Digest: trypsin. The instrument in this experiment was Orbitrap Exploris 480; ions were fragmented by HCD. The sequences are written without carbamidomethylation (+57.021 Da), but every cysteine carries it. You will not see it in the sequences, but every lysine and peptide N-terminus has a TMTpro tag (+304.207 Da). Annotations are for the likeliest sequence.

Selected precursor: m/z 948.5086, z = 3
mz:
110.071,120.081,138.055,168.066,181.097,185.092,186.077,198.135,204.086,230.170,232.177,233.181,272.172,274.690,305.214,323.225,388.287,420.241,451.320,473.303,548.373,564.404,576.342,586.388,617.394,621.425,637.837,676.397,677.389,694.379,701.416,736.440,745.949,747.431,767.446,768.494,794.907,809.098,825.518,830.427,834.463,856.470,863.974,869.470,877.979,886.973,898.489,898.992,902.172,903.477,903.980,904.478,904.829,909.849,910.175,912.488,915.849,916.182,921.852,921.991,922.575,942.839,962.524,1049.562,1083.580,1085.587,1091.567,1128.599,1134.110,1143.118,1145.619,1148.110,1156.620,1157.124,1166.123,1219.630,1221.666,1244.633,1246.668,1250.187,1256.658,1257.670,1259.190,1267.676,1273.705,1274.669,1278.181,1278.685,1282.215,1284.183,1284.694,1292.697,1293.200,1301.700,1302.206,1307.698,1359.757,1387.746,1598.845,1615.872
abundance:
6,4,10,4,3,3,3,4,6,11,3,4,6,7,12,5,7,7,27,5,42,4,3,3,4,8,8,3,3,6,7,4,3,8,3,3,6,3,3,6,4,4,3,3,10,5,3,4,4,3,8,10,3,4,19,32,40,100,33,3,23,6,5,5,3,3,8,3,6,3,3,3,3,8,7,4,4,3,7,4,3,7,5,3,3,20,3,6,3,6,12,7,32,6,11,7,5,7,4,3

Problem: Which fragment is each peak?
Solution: 916.182 = p-H3PO4 3+ isotope | 915.849 = p-H3PO4 3+ | 912.488 = b13-H3PO4 2+ | 451.320 = y1 | 922.575 = y6 | 1274.669 = b8 | 305.214 = intact tag | 877.979 = b12 2+ | 621.425 = y3 | 1091.567 = b17-H3PO4 2+ | 637.837 = b8 2+ | 420.241 = b1 | 1387.746 = b9 | 1246.668 = a8 | 694.379 = b9 2+ | 942.839 = p-NH3 3+ | 1359.757 = a9 | 736.440 = y11-H3PO4 2+ | 564.404 = y2 | 1598.845 = b11 | 120.081 = immonium F | 677.389 = a3 | 576.342 = b2 | 1128.599 = b7-NH3 | 869.470 = b12-NH3 2+ | 1145.619 = b7 | 1256.658 = b8-H2O | 768.494 = y4 | 825.518 = y5 | 1148.110 = b18-H3PO4 2+

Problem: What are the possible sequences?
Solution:
- DRELQQAELPNRS[Phospho]PGFGIK | 0.99

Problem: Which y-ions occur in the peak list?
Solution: y1, y2, y3, y4, y5 and y6.